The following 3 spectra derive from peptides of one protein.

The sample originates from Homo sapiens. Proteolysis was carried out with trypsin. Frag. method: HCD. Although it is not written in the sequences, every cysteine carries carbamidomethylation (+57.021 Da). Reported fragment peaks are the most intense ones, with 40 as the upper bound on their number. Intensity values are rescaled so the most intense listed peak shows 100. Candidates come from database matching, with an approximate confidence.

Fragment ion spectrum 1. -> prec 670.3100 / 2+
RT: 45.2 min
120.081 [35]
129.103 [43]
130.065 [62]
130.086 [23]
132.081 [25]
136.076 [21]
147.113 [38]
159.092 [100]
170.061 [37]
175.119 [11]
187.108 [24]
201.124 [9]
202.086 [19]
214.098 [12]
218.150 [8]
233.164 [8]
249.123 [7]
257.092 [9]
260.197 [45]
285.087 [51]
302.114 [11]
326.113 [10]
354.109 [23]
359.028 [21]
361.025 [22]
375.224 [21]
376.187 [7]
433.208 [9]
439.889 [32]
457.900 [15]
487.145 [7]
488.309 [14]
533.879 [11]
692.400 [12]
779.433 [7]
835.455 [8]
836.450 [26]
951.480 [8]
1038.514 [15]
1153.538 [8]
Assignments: 147.113 -> y1, 260.197 -> y2, 375.224 -> y3, 488.309 -> y4, 692.400 -> y6, 779.433 -> y7, 836.450 -> y8, 951.480 -> y9, 1038.514 -> y10, 1153.538 -> y11, 302.114 -> b2, 129.103 -> y1-H2O, 130.086 -> y1-NH3, 376.187 -> int. FLD, 433.208 -> int. GFLD, 120.081 -> immonium F, 159.092 -> immonium W
Interpretation: WDSDGSGFLDLK
Match probability: 99%

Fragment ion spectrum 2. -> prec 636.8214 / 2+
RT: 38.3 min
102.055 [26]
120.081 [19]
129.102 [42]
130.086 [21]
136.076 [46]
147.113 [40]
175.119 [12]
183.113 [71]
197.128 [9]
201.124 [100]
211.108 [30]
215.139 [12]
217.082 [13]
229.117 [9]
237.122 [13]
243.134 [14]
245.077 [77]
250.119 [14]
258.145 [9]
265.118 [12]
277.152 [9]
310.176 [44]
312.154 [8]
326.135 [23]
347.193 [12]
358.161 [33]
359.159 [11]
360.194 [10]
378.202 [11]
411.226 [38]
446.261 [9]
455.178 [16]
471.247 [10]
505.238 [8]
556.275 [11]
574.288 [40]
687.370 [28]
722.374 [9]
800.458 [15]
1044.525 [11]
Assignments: 147.113 -> y1, 310.176 -> y2, 411.226 -> y3, 574.288 -> y4, 687.370 -> y5, 800.458 -> y6, 1044.525 -> y8, 229.117 -> b2, 129.102 -> y1-H2O, 130.086 -> y1-NH3, 556.275 -> y4-H2O, 211.108 -> b2-H2O, 326.135 -> b3-H2O, 455.178 -> b4-H2O, 102.055 -> a1, 201.124 -> a2, 215.139 -> int. EL-CO, 217.082 -> int. DE-CO, 237.122 -> int. YT-CO, 243.134 -> int. EL, 245.077 -> int. DE, 265.118 -> int. YT, 358.161 -> int. DEL, 360.194 -> int. LYT-H2O, 378.202 -> int. LYT, 471.247 -> int. DELL, 136.076 -> immonium Y
Interpretation: EVDELLYTYK
Match probability: 99%

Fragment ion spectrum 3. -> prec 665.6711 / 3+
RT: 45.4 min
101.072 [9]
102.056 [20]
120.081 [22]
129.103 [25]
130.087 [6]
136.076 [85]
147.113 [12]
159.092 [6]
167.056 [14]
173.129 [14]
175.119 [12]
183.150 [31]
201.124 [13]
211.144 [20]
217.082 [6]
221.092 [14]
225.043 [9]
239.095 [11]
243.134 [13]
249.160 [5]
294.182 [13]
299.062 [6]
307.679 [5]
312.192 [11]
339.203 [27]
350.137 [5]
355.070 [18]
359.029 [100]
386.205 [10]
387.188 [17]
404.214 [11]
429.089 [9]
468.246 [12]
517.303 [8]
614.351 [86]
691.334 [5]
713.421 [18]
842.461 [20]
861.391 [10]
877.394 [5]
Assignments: 147.113 -> y1, 404.214 -> y3, 517.303 -> y4, 614.351 -> y5, 307.679 -> y5^2, 713.421 -> y6, 842.461 -> y7, 221.092 -> b2, 350.137 -> b3, 877.394 -> b8, 129.103 -> y1-H2O, 130.087 -> y1-NH3, 386.205 -> y3-H2O, 387.188 -> y3-NH3, 183.150 -> int. PI-CO, 211.144 -> int. PI, 217.082 -> int. SE, 243.134 -> int. IE, 294.182 -> int. PIT-H2O, 312.192 -> int. PIT, 339.203 -> int. PLQ, 468.246 -> int. PLQE, 691.334 -> int. PITSEY, 101.072 -> immonium Q, 102.056 -> immonium E, 136.076 -> immonium Y
Interpretation: YGEPITSEYIEVPLQEK
Match probability: 99%

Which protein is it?
EF-hand calcium-binding domain-containing protein 5 (EFCAB5, A4FU69).